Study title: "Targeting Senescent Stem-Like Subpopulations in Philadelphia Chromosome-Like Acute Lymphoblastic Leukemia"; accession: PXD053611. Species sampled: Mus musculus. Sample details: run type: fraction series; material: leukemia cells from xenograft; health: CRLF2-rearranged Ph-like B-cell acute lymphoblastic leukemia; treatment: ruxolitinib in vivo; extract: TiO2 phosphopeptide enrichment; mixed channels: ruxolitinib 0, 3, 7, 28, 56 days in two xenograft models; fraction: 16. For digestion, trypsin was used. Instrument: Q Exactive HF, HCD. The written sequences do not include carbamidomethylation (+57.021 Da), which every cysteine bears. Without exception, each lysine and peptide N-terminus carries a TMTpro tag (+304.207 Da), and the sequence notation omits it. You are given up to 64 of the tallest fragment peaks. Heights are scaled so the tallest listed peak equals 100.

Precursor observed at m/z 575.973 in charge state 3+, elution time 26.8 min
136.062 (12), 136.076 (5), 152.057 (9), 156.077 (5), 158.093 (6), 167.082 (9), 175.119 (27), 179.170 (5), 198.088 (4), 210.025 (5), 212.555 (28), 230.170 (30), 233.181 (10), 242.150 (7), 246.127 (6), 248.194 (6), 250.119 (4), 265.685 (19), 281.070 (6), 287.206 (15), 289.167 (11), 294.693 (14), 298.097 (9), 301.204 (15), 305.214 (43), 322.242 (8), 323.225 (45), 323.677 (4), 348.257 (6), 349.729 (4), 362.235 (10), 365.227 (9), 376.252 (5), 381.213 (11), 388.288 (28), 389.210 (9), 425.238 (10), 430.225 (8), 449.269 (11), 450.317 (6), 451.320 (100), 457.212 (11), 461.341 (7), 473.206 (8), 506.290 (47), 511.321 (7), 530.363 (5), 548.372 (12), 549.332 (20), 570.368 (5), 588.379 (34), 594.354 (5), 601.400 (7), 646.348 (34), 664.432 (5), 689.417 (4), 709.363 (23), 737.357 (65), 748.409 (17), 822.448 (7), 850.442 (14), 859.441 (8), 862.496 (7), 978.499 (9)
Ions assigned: 451.320 y1+; 588.379 y2+; 294.693 y2++; 748.409 y3+; 362.235 b1+; 449.269 b2+; 506.290 b3+; 737.357 b5+; 850.442 b6+; 978.499 b7+; 570.368 y2-H2O+; 859.441 y4-NH3+; 430.225 y4-NH3++; 709.363 a5+; 822.448 a6+; 305.214 cleaved tag
Call: GSGACIQCHK
How sure: very strong, 99%
Not ruled out: -
Mods: only the fixed ones | Explained intensity: 44% | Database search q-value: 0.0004 | Organism: Mus musculus | Precursor neutral mass: 1724.897 Da